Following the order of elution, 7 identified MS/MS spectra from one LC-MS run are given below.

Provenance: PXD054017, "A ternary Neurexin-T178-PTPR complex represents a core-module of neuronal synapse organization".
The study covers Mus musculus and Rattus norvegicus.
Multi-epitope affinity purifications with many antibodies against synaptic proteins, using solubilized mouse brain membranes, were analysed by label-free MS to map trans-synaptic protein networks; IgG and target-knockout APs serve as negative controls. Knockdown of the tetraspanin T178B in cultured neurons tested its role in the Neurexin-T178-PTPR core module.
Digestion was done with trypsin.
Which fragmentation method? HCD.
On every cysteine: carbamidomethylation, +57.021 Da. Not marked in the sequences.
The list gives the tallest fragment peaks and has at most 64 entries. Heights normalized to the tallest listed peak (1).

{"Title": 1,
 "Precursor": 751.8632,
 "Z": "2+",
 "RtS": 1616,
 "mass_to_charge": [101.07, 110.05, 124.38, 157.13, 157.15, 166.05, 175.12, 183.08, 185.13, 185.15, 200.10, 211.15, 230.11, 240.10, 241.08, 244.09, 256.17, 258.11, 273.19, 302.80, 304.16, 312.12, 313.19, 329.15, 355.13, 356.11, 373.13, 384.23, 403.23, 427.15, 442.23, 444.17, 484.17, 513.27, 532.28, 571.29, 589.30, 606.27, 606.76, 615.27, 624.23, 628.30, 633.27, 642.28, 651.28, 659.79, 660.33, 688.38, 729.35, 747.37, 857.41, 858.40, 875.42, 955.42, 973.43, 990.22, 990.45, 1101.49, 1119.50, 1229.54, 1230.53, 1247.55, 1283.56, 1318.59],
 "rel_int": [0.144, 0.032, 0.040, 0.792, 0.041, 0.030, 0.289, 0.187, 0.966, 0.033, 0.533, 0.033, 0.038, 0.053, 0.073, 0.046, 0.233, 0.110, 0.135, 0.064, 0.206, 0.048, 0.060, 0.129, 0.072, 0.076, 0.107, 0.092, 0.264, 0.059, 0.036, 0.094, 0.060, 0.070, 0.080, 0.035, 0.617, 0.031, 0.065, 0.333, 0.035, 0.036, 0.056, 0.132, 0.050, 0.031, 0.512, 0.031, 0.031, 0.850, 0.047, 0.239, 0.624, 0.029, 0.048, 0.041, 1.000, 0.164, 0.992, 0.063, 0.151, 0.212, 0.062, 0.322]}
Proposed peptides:
#1 ALAQEDQSAGEVER (prob. 0.99)
Fragment matches:
101.07 → immonium Q
157.13 → a2
175.12 → y1
185.13 → b2
200.10 → int. AQ
230.11 → int. QE-CO
240.10 → int. QE-H2O
244.09 → int. DQ
256.17 → b3
258.11 → int. QE
304.16 → y2
313.19 → int. LAQ
329.15 → int. AQE
355.13 → int. QED-H2O
373.13 → int. QED
384.23 → b4
403.23 → y3
442.23 → int. LAQE
444.17 → int. AQED
513.27 → b5
532.28 → y4
571.29 → y5-H2O
589.30 → y5
615.27 → y11-H2O²⁺
628.30 → b6
659.79 → y12²⁺
660.33 → y6
729.35 → y7-H2O
747.37 → y7
857.41 → y8-H2O
858.40 → y8-NH3
875.42 → y8
973.43 → y9-NH3
990.45 → y9
1101.49 → y10-H2O
1119.50 → y10
1229.54 → y11-H2O
1230.53 → y11-NH3
1247.55 → y11
1318.59 → y12

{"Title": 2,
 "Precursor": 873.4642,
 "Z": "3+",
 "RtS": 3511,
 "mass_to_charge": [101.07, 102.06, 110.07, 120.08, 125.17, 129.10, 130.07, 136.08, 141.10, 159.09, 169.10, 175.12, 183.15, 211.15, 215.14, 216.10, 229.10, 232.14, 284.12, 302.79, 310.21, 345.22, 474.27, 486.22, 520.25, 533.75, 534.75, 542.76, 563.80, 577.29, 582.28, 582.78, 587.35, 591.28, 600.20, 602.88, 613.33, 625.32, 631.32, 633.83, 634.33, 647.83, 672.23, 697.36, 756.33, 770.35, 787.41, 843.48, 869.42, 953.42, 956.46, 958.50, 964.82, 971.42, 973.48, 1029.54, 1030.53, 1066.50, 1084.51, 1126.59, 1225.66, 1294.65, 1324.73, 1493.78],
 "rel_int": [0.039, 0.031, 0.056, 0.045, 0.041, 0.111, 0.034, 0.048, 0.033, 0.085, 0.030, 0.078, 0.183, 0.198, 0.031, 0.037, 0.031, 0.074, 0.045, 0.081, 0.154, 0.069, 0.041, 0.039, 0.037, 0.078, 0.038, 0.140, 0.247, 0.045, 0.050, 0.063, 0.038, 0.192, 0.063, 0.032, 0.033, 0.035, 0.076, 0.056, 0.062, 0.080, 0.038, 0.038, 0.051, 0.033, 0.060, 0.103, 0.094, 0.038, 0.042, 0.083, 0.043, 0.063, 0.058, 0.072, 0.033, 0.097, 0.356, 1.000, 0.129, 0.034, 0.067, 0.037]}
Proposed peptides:
#1 LPGDHSYVSQPLVVPADQQLEIGR (prob. 0.99)
Fragment matches:
101.07 → immonium Q
102.06 → immonium E
110.07 → immonium H
136.08 → immonium Y
141.10 → int. PA-CO
169.10 → int. PA
175.12 → y1
183.15 → a2
211.15 → b2
216.10 → int. SQ
232.14 → y2
284.12 → int. PAD
310.21 → int. PLV
345.22 → y3
474.27 → y4
520.25 → b5
533.75 → b10-H2O²⁺
542.76 → b10²⁺
563.80 → y10²⁺
582.28 → b11-H2O²⁺
582.78 → b11-NH3²⁺
587.35 → y5
591.28 → b11²⁺
613.33 → y11²⁺
647.83 → b12²⁺
697.36 → b13²⁺
770.35 → b7
843.48 → y7
869.42 → b8
956.46 → b9
958.50 → y8
1029.54 → y9
1066.50 → b10-H2O
1084.51 → b10
1126.59 → y10
1225.66 → y11
1294.65 → b12
1324.73 → y12

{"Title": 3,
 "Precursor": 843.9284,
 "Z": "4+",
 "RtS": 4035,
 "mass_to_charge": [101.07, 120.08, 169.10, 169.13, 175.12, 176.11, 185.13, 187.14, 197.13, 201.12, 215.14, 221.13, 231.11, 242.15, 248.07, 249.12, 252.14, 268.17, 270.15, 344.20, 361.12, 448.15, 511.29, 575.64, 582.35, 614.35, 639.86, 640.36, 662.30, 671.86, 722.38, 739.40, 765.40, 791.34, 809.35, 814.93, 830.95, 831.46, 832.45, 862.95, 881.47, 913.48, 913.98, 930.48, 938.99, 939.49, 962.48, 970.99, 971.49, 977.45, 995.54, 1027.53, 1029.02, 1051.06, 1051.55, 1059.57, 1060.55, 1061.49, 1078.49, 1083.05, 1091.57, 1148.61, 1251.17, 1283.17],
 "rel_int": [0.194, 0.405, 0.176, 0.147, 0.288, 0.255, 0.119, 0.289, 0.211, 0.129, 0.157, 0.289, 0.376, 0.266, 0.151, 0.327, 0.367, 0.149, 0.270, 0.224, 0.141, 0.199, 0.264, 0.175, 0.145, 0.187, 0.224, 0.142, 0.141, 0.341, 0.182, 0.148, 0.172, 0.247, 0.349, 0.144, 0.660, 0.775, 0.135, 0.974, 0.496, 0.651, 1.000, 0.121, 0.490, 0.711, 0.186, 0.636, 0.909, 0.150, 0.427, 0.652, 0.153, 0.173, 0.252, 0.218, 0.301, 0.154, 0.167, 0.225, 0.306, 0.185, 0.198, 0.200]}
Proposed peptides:
#1 FTLSCAEPATLQLDTPVADDRWHM[+15.9949]VLLTR (prob. 0.90)
Fragment matches:
101.07 → immonium Q
120.08 → immonium F
175.12 → y1
221.13 → a2
231.11 → b2-H2O
249.12 → b2
252.14 → int. PAT-H2O
268.17 → int. PVA
270.15 → int. PAT
344.20 → b3-H2O
361.12 → int. CAE
448.15 → int. SCAE
511.29 → int. PATLQ
575.64 → y14³⁺
582.35 → y9-CH4SO²⁺
614.35 → y9²⁺
639.86 → y10-CH4SO²⁺
662.30 → b6-H2O
671.86 → y10²⁺
791.34 → b7-H2O
809.35 → b7
830.95 → y14-CH4SO²⁺
831.46 → y14-CH4SO²⁺ iso1
862.95 → y14²⁺
881.47 → y15-CH4SO²⁺
913.48 → y15²⁺
913.98 → y15²⁺ iso1
938.99 → y16-CH4SO²⁺
939.49 → y16-CH4SO²⁺ iso1
962.48 → y16-NH3²⁺
970.99 → y16²⁺
971.49 → y16²⁺ iso1
977.45 → b9
995.54 → y17-CH4SO²⁺
1027.53 → y17²⁺
1078.49 → b10
1083.05 → y18-NH3²⁺
1091.57 → y18²⁺

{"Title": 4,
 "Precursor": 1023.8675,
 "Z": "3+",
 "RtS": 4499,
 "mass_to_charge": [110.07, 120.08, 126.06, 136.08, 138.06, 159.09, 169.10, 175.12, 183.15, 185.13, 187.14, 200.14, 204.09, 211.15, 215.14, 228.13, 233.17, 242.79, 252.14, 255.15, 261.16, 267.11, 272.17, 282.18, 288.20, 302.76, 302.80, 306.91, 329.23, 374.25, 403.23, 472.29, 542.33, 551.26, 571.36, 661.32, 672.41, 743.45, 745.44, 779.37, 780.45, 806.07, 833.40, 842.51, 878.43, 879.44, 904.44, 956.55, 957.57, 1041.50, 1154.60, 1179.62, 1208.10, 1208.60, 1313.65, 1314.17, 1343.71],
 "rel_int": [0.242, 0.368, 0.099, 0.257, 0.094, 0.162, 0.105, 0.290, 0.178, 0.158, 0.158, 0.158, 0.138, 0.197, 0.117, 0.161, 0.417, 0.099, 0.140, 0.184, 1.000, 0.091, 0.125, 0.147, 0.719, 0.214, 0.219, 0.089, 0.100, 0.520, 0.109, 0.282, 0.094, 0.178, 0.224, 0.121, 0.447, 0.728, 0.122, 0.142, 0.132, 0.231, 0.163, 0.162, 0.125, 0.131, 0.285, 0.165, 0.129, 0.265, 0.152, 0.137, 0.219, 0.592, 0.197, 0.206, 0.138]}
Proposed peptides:
#1 LFLAPLPCTEFSLGQQLLHATAEEDLR (prob. 0.90)
Fragment matches:
110.07 → immonium H
120.08 → immonium F
175.12 → y1
233.17 → a2
261.16 → b2
282.18 → int. LAP
288.20 → y2
374.25 → b3
403.23 → y3
542.33 → b5
661.32 → y5
833.40 → y7
904.44 → y8
1041.50 → y9
1154.60 → y10
1208.10 → y21²⁺
1208.60 → y21²⁺ iso1

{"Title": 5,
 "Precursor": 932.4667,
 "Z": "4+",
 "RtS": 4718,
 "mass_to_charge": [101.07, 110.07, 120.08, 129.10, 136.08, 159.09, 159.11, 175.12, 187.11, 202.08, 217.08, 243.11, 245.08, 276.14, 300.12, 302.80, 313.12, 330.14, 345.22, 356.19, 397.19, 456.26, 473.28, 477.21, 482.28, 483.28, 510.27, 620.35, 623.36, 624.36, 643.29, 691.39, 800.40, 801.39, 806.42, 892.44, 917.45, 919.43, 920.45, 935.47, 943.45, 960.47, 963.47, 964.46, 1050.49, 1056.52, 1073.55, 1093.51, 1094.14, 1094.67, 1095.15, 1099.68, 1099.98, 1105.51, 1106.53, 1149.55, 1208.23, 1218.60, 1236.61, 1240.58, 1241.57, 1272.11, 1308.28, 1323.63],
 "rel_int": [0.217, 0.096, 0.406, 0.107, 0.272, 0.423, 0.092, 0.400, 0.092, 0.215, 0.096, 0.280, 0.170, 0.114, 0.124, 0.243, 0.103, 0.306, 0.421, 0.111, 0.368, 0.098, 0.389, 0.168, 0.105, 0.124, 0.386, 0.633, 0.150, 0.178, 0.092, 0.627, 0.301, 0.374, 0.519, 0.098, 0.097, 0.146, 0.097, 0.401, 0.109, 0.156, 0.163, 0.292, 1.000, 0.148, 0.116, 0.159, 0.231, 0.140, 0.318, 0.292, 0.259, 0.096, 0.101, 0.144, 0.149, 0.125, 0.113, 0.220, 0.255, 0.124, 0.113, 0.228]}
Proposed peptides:
#1 SNQFAGLNQLIWLYLDHNYISSVDEDAFQGIR (prob. 0.99)
Fragment matches:
101.07 → immonium Q
110.07 → immonium H
120.08 → immonium F
136.08 → immonium Y
159.09 → immonium W
159.11 → int. SV-CO
175.12 → y1
187.11 → int. SV
202.08 → b2
217.08 → int. DE-CO
243.11 → int. NQ
245.08 → int. DE
276.14 → int. QF
313.12 → b3-NH3
330.14 → b3
345.22 → y3
356.19 → int. LNQ
456.26 → y4-NH3
473.28 → y4
477.21 → b4
620.35 → y5
691.39 → y6
800.40 → y14²⁺
806.42 → y7
917.45 → y8-H2O
935.47 → y8
943.45 → b9-NH3
960.47 → b9
1050.49 → y9
1056.52 → b10-NH3
1073.55 → b10
1149.55 → y10
1218.60 → y11-H2O
1236.61 → y11
1323.63 → y12

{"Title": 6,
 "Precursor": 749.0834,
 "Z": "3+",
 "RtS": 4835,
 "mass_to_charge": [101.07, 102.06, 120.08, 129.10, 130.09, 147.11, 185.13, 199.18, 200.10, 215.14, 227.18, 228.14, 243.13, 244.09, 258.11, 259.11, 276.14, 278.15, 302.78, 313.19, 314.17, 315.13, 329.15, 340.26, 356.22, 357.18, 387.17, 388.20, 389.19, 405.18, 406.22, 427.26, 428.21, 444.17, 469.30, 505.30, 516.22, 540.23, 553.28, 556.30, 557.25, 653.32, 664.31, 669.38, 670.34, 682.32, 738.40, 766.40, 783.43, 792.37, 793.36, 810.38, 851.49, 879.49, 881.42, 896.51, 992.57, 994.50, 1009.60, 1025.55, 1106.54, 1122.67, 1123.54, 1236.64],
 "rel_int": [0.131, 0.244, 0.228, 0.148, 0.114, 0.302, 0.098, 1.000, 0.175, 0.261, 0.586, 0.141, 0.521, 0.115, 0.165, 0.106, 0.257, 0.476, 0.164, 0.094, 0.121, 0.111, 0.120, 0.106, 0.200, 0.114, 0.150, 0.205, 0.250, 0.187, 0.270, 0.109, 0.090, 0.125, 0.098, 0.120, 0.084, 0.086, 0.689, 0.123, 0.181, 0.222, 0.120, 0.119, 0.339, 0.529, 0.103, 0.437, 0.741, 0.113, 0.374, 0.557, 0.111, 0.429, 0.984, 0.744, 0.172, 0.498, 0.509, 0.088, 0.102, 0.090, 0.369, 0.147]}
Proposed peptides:
#1 LILNEAELLLELAQEFQMK (prob. 0.99)
Fragment matches:
101.07 → immonium Q
102.06 → immonium E
120.08 → immonium F
129.10 → y1-H2O
130.09 → y1-NH3
147.11 → y1
185.13 → int. LA
199.18 → a2
200.10 → int. AQ
215.14 → int. EL-CO
227.18 → b2
228.14 → int. LN
243.13 → int. EL
244.09 → int. NE
258.11 → int. QE
276.14 → int. FQ
278.15 → y2
313.19 → int. LAQ
314.17 → int. AEL
315.13 → int. NEA
329.15 → int. AQE
340.26 → b3
356.22 → int. ELL
357.18 → int. LNE
387.17 → int. QEF-H2O
388.20 → y3-H2O
389.19 → y3-NH3
405.18 → int. QEF
406.22 → y3
427.26 → int. AELL
428.21 → int. LNEA
444.17 → int. NEAE
469.30 → int. ELLL
553.28 → y4
664.31 → y5-H2O
682.32 → y5
766.40 → b7-NH3
783.43 → b7
792.37 → y6-H2O
793.36 → y6-NH3
810.38 → y6
879.49 → b8-NH3
881.42 → y7
896.51 → b8
992.57 → b9-NH3
994.50 → y8
1009.60 → b9
1122.67 → b10
1123.54 → y9
1236.64 → y10

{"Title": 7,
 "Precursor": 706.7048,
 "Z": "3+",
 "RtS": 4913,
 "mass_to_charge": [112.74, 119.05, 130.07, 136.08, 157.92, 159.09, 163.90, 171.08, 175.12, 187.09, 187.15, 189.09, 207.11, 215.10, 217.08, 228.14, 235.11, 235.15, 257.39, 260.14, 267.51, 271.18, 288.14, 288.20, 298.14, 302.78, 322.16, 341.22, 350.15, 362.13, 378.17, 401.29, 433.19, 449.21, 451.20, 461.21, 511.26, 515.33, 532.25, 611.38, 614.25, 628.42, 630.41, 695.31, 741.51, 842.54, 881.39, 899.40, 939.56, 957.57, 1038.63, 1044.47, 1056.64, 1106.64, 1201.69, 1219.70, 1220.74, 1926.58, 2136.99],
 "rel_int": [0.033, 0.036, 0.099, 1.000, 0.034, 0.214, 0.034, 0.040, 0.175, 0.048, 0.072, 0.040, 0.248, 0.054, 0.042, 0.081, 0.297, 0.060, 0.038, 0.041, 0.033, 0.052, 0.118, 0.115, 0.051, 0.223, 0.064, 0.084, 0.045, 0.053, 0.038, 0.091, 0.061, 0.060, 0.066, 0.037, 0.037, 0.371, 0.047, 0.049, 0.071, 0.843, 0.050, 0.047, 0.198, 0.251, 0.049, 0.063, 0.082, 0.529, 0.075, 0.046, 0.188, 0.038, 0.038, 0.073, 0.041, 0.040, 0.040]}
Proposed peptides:
#1 YAVDYTWYVDTILNLIR (prob. 0.99)
Fragment matches:
136.08 → immonium Y
159.09 → immonium W
175.12 → y1
189.09 → int. DT-CO
207.11 → a2
215.10 → int. VD
217.08 → int. DT
228.14 → int. LN
235.11 → b2
260.14 → int. TW-CO
271.18 → y2-NH3
288.14 → int. TW
288.20 → y2
322.16 → int. WY-CO
341.22 → int. ILN
350.15 → int. WY
378.17 → int. VDY
401.29 → y3
433.19 → int. YTW-H2O
449.21 → b4
451.20 → int. YTW
515.33 → y4
611.38 → y5-NH3
628.42 → y5
695.31 → b6-H2O
741.51 → y6
842.54 → y7
881.39 → b7-H2O
899.40 → b7
939.56 → y8-H2O
957.57 → y8
1038.63 → y9-H2O
1056.64 → y9
1201.69 → y10-H2O
1219.70 → y10